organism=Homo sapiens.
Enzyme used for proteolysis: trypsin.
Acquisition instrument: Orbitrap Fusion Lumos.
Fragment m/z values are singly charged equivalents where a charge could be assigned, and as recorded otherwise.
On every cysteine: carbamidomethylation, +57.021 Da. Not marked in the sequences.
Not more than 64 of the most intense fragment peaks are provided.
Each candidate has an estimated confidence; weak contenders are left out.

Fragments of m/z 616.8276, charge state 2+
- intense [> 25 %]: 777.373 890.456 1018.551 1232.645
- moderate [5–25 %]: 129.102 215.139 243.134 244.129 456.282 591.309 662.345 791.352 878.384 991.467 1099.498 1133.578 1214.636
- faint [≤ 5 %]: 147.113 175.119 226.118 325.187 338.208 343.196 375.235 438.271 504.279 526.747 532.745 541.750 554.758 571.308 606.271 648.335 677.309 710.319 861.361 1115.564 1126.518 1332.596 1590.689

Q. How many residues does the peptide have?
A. It contains 11 residues.

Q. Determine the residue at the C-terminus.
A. Arginine, i.e. R.

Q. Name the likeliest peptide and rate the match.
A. VDKLDASESLR 99%

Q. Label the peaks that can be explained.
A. 1232.645 = p | 777.373 = y7 | 890.456 = y8 | 1018.551 = y9 | 1133.578 = y10 | 662.345 = y6 | 456.282 = b4 | 591.309 = y5 | 244.129 = internal DK | 343.196 = b3 | 438.271 = b4-18 | 571.308 = b5 | 375.235 = y3 | 175.119 = y1 | 325.187 = b3-18 | 1115.564 = y10-18 | 504.279 = y4

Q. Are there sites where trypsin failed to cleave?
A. Missed after K3; count 1.

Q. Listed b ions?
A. b3, b4 and b5.

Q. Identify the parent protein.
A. Clathrin heavy chain 1 (CLTC, Q00610), residues 1610 to 1620.

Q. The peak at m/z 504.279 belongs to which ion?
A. Identity of m/z 504.279: y4 - the last 4 residues (ESLR), charge 1+.